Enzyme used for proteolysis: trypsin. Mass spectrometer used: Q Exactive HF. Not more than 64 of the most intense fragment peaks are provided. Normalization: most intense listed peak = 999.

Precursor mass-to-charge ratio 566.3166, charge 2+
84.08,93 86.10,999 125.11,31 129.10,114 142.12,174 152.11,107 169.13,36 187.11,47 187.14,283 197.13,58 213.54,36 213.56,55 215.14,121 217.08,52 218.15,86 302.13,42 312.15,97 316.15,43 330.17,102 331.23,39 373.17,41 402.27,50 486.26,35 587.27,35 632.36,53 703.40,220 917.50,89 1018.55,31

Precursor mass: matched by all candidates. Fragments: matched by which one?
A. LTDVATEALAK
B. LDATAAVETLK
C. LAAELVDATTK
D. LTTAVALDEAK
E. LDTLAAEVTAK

Option A: LTDVATEALAK.

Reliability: 0.99
Peak annotations: imm K-NH3 = 84.08, imm L/I = 86.10, y1-H2O = 129.10, a2 = 187.14, b2-H2O = 197.13, b2 = 215.14, int(TD) = 217.08, y2 = 218.15, int(ATE) = 302.13, b3-H2O = 312.15, int(TDV) = 316.15, b3 = 330.17, y3 = 331.23, int(ATEA) = 373.17, y4 = 402.27, y6 = 632.36, y7 = 703.40, y9 = 917.50, y10 = 1018.55